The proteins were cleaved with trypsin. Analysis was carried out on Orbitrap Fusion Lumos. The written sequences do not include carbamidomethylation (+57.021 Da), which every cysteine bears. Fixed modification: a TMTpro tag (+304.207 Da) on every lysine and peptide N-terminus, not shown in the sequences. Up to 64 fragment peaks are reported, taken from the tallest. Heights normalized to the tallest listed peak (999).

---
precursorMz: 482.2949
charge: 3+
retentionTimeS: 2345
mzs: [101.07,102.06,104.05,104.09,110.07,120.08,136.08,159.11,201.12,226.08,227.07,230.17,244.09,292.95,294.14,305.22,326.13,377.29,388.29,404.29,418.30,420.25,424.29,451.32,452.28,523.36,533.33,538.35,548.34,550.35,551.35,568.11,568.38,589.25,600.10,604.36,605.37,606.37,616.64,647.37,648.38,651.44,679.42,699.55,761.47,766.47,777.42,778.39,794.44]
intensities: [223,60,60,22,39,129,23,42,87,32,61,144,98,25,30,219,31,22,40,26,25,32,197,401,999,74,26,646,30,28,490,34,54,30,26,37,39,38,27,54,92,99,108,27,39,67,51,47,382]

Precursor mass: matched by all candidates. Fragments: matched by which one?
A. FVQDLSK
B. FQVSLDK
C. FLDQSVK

Choice A, FVQDLSK. Tally of matched b and y ions: 8 for A, 4 for B and 2 for C.

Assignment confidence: 99%
Explained peaks: Imm-Q (101.07) | Imm-F (120.08) | int. LS (201.12) | int. QD (244.09) | whole tag (305.22) | a1 (424.29) | y1 (451.32) | b1 (452.28) | a2 (523.36) | y2 (538.35) | b2 (551.35) | y3 (651.44) | b3 (679.42) | y4 (766.47) | b4-NH3 (777.42) | b4 (794.44)